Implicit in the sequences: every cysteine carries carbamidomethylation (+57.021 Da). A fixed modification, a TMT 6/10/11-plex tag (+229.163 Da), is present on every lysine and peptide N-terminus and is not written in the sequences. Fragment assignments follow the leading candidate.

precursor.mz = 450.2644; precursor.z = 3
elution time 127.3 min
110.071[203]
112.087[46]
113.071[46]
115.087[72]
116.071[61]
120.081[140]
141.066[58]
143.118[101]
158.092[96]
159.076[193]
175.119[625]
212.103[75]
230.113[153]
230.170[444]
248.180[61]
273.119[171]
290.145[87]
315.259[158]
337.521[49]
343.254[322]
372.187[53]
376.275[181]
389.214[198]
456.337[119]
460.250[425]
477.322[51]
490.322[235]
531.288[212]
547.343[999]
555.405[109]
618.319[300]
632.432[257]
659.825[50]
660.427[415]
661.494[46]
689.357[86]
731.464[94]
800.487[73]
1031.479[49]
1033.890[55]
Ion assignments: 175.12 is y(1); 290.15 is y(2); 389.21 is y(3); 460.25 is y(4); 531.29 is y(5); 618.32 is y(6); 689.36 is y(7); 343.25 is b(1); 490.32 is b(2); 547.34 is b(3); 660.43 is b(4); 731.46 is b(5); 158.09 is y(1)-NH3; 273.12 is y(2)-NH3; 372.19 is y(3)-NH3; 800.49 is b(6)-H2O; 315.26 is a(1); 632.43 is a(4); 141.07 is internal-AS-H2O; 159.08 is internal-AS; 212.10 is internal-ASA-H2O; 230.11 is internal-ASA; 112.09 is R-NH3 immonium; 120.08 is F immonium; 230.17 is tag ion
Peptide matches:
1. LFGLASAAVDR, secure, 99%
Modified residues: only the fixed ones | Formula: C58[13C]4H102N15[15N]O17 | Calculated monoisotopic mass: 1347.7713 Da | Matched intensity: 83% | Backbone bonds with an ion: 10 of 10 | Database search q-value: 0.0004 | From protein: Conserved oligomeric Golgi complex subunit 7 (Cog7, Q3UM29) | Location: 398-408 | Measured neutral mass: 1347.771 Da | Residues whose order the peaks leave open: none

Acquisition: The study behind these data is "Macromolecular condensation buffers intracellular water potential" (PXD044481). This one is from Mus musculus. Recorded for this sample: material: primary lung fibroblasts; tmt channels: control, hypoosmotic, hyperosmotic, low temperature, high temperature (duplicates) mixed in one run. Protein digestion was performed with trypsin. The fragmentation method was HCD, and the measurements were made on Q Exactive.